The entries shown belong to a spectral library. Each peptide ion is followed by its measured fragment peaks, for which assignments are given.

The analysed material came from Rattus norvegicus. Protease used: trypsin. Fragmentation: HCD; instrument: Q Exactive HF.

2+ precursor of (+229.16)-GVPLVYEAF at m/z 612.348
ion 102.056: 0.10 [imm. E]
ion 120.081: 0.13 [imm. F]
ion 131.537: 0.01
ion 136.064: 0.03
ion 136.076: 1.00 [imm. Y]
ion 136.088: 0.02
ion 147.044: 0.01
ion 155.081: 0.01
ion 166.087: 0.29 [y1]
ion 173.093: 0.03 [internal EA-CO]
ion 183.077: 0.02 [internal EA-H2O]
ion 191.118: 0.02
ion 201.088: 0.02 [internal EA]
ion 211.145: 0.02 [internal PL]
ion 216.654: 0.06
ion 216.691: 0.06
ion 216.722: 0.08
ion 216.744: 0.08
ion 216.765: 0.02
ion 230.170: 0.05 [whole tag]
ion 235.144: 0.03 [internal VY-CO]
ion 237.124: 0.13 [y2]
ion 240.948: 0.01
ion 242.161: 0.03
ion 263.139: 0.03 [internal VY]
ion 265.119: 0.10 [internal YE-CO]
ion 276.086: 0.04
ion 287.190: 0.02 [b1]
ion 293.113: 0.27 [internal YE]
ion 304.296: 0.02
ion 308.211: 0.01
ion 315.262: 0.02
ion 343.255: 0.05
ion 348.237: 0.04
ion 358.267: 0.06 [a2]
ion 358.312: 0.01
ion 364.150: 0.02 [internal YEA]
ion 376.275: 0.02
ion 385.259: 0.02
ion 386.261: 0.29 [b2]
ion 392.182: 0.01 [internal VYE]
ion 483.317: 0.02 [b3]
ion 568.404: 0.05 [a4]
ion 595.398: 0.02
ion 596.398: 0.53 [b4]
ion 667.473: 0.08 [a5]
ion 685.416: 0.01
ion 692.403: 0.02
ion 694.464: 0.04
ion 695.467: 0.91 [b5]
ion 830.528: 0.02
ion 840.462: 0.02
ion 858.533: 0.12 [b6]
ion 880.549: 0.04
ion 987.571: 0.07 [b7]
ion 988.561: 0.02
Posterior probability: 0.99

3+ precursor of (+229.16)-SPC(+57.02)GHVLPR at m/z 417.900
ion 101.071: 0.05
ion 102.055: 0.04
ion 104.053: 0.04
ion 110.072: 1.00 [imm. H]
ion 112.088: 0.12 [imm. R-NH3]
ion 113.071: 0.04
ion 115.087: 0.08
ion 116.016: 0.04
ion 116.071: 0.08
ion 120.081: 0.08
ion 133.043: 0.04 [imm. C(cam)]
ion 136.076: 0.25
ion 156.076: 0.05
ion 157.108: 0.03 [y1-H2O]
ion 158.093: 0.16 [y1-NH3]
ion 159.091: 0.04
ion 167.094: 0.08
ion 175.085: 0.04
ion 175.119: 0.68 [y1]
ion 175.155: 0.04
ion 176.120: 0.05
ion 188.159: 0.04
ion 195.087: 0.03
ion 197.127: 0.05
ion 217.262: 0.05
ion 217.281: 0.04
ion 217.911: 0.09
ion 217.943: 0.06
ion 226.118: 0.05
ion 230.171: 0.44 [whole tag]
ion 232.139: 0.07
ion 248.181: 0.39
ion 255.144: 0.09 [y2-NH3]
ion 272.171: 0.14 [y2]
ion 289.204: 0.04 [a1]
ion 310.693: 0.04
ion 311.196: 0.10 [y5^2]
ion 317.203: 0.11 [b1]
ion 331.214: 0.04
ion 343.254: 0.04
ion 344.205: 0.04
ion 344.701: 0.05
ion 345.198: 0.04
ion 352.212: 0.04
ion 355.169: 0.04
ion 359.211: 0.16
ion 360.729: 0.19
ion 366.205: 0.05
ion 367.226: 0.06
ion 369.195: 0.07
ion 370.690: 0.26
ion 374.725: 0.16
ion 376.277: 0.33
ion 381.583: 0.04
ion 384.686: 0.12 [b5^2]
ion 385.256: 0.19 [y3]
ion 385.959: 0.07
ion 386.212: 0.03
ion 393.228: 0.04
ion 408.729: 0.05
ion 409.225: 0.03
ion 433.302: 0.10
ion 438.262: 0.05
ion 463.308: 0.12
ion 468.244: 0.03 [y8^2]
ion 478.306: 0.06
ion 479.775: 0.05
ion 484.326: 0.30 [y4]
ion 485.321: 0.06
ion 492.312: 0.11
ion 492.804: 0.06
ion 496.271: 0.11
ion 506.306: 0.08
ion 507.303: 0.03
ion 508.251: 0.05
ion 511.777: 0.04
ion 530.282: 0.04 [b8-H2O^2]
ion 532.287: 0.05
ion 540.298: 0.03
ion 546.296: 0.06 [a3]
ion 546.811: 0.10
ion 547.816: 0.13
ion 548.805: 0.05
ion 561.286: 0.16
ion 574.285: 0.08 [b3]
ion 591.310: 0.05
ion 592.315: 0.05
ion 594.343: 0.04
ion 603.300: 0.05
ion 621.379: 0.04 [y5]
ion 623.330: 0.04
ion 631.309: 0.21 [b4]
ion 660.346: 0.07
ion 676.337: 0.07
ion 676.378: 0.06
ion 677.341: 0.12
ion 678.362: 0.13
ion 679.343: 0.08
ion 680.349: 0.09
ion 748.429: 0.04
Posterior probability: 0.99

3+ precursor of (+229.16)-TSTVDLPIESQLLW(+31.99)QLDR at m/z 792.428
ion 101.071: 0.02 [imm. Q]
ion 112.087: 0.01 [imm. R-NH3]
ion 116.071: 0.01
ion 120.081: 0.04
ion 136.076: 0.02
ion 157.109: 0.01 [y1-H2O]
ion 158.092: 0.02 [y1-NH3]
ion 175.119: 0.38 [y1]
ion 183.149: 0.04
ion 211.144: 0.03
ion 216.098: 0.01
ion 230.078: 0.05
ion 230.170: 0.04 [whole tag]
ion 248.181: 0.01
ion 261.160: 0.01
ion 269.124: 0.01
ion 277.118: 0.03
ion 287.135: 0.04
ion 290.145: 0.02 [y2]
ion 304.162: 0.02
ion 304.297: 0.02
ion 315.166: 0.02
ion 327.131: 0.01
ion 340.188: 0.05 [internal PIE]
ion 343.162: 0.16
ion 343.256: 0.01
ion 376.277: 0.06
ion 403.234: 0.02 [y3]
ion 409.206: 0.02
ion 416.193: 0.02
ion 423.746: 0.02
ion 434.205: 0.15
ion 441.265: 0.01
ion 451.227: 0.03
ion 472.270: 0.03
ion 477.324: 0.01
ion 489.361: 0.02
ion 490.229: 0.04
ion 492.284: 0.01
ion 514.260: 0.01 [y4-NH3]
ion 514.794: 0.01
ion 519.295: 0.01 [b3]
ion 531.287: 0.06 [y4]
ion 547.292: 0.02
ion 548.323: 0.02
ion 555.276: 0.02 [internal PIESQ]
ion 564.315: 1.00
ion 586.292: 0.02
ion 618.365: 0.02 [b4]
ion 619.265: 0.03
ion 621.897: 0.02
ion 633.415: 0.02
ion 662.312: 0.02
ion 679.387: 0.03
ion 690.399: 0.01
ion 693.382: 0.01
ion 697.404: 0.01
ion 716.876: 0.01 [y11^2]
ion 728.408: 0.01
ion 731.347: 0.02 [y5-H2O]
ion 733.394: 0.14 [b5]
ion 748.392: 0.02
ion 749.355: 0.04 [y5]
ion 751.361: 0.03
ion 757.417: 0.01
ion 759.324: 0.01
ion 764.472: 0.02
ion 774.436: 0.02
ion 775.365: 0.05
ion 776.359: 0.40
ion 786.776: 0.01
ion 800.070: 0.01
ion 828.478: 0.01 [b6-H2O]
ion 844.432: 0.02 [y6-H2O]
ion 845.457: 0.01
ion 846.479: 0.19 [b6]
ion 862.445: 0.04 [y6]
ion 863.461: 0.02
ion 909.459: 0.01
ion 937.503: 0.03
ion 957.521: 0.01 [y7-H2O]
ion 975.534: 0.02 [y7]
ion 1028.574: 0.02
ion 1056.614: 0.02 [b8]
ion 1185.654: 0.01 [b9]
ion 1190.604: 0.02 [y9]
ion 1319.652: 0.01 [y10]
Posterior probability: 0.90

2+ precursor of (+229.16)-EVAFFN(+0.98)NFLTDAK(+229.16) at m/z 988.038
ion 101.071: 0.06
ion 109.827: 0.07
ion 109.834: 0.08
ion 110.072: 0.13
ion 120.081: 0.15 [imm. F]
ion 125.097: 0.18
ion 133.043: 0.08
ion 136.076: 0.27
ion 138.055: 0.08
ion 159.091: 0.06
ion 169.133: 0.08
ion 173.150: 0.08
ion 175.119: 0.17
ion 185.092: 0.06
ion 201.124: 0.07
ion 230.146: 0.07
ion 230.171: 0.83 [whole tag]
ion 248.181: 0.11
ion 304.163: 0.12
ion 304.316: 0.07
ion 331.220: 0.19 [a1]
ion 340.187: 0.07
ion 343.255: 0.11
ion 359.213: 0.29 [b1]
ion 376.277: 0.43 [y1]
ion 418.253: 0.16
ion 447.314: 0.63 [y2]
ion 458.281: 0.21 [b2]
ion 489.272: 0.07
ion 524.264: 0.07
ion 529.318: 0.30 [b3]
ion 535.299: 0.11
ion 553.318: 0.09
ion 562.343: 0.09 [y3]
ion 564.317: 0.07
ion 577.288: 0.07
ion 580.804: 0.08
ion 581.315: 0.31
ion 630.402: 0.10
ion 643.369: 0.15
ion 663.389: 0.12 [y4]
ion 676.390: 0.25 [b4]
ion 679.346: 0.09
ion 680.866: 0.08
ion 700.388: 0.13
ion 705.377: 0.11
ion 721.402: 0.08
ion 728.384: 0.65
ion 731.400: 0.11
ion 749.431: 0.06
ion 766.468: 0.07
ion 776.476: 0.06 [y5]
ion 795.385: 0.18
ion 799.490: 0.24
ion 806.427: 0.19
ion 818.395: 0.06
ion 819.387: 0.06
ion 823.460: 0.20 [b5]
ion 830.464: 0.08
ion 831.432: 0.18
ion 836.417: 0.14
ion 841.471: 0.09
ion 842.475: 0.11
ion 859.424: 1.00
ion 876.408: 0.20
ion 887.496: 0.11
ion 896.015: 0.09
ion 919.507: 0.23
ion 923.532: 0.08 [y6]
ion 924.465: 0.19
ion 938.486: 0.39 [b6]
ion 945.558: 0.08
ion 956.511: 0.12
ion 960.472: 0.81
ion 961.488: 0.33
ion 970.477: 0.07
ion 971.520: 0.06
ion 979.031: 0.10 [prec-H2O^2]
ion 979.525: 0.17 [prec-NH3^2]
ion 992.506: 0.09
ion 1018.578: 0.17
ion 1037.590: 0.32 [y7]
ion 1047.518: 0.12
ion 1092.539: 0.13
ion 1152.599: 0.12 [y8]
ion 1160.600: 0.13
ion 1259.674: 0.13
ion 1262.635: 0.06
ion 1299.678: 0.10 [y9]
ion 1403.709: 0.07
ion 1404.697: 0.07
ion 1405.218: 0.08
ion 1417.738: 0.15
ion 1446.695: 0.11
ion 1447.691: 0.12
ion 1517.770: 0.10 [y11]
ion 1528.752: 0.12 [b11]
ion 1530.770: 0.07
ion 1817.914: 0.09
ion 1818.901: 0.14
Posterior probability: 0.99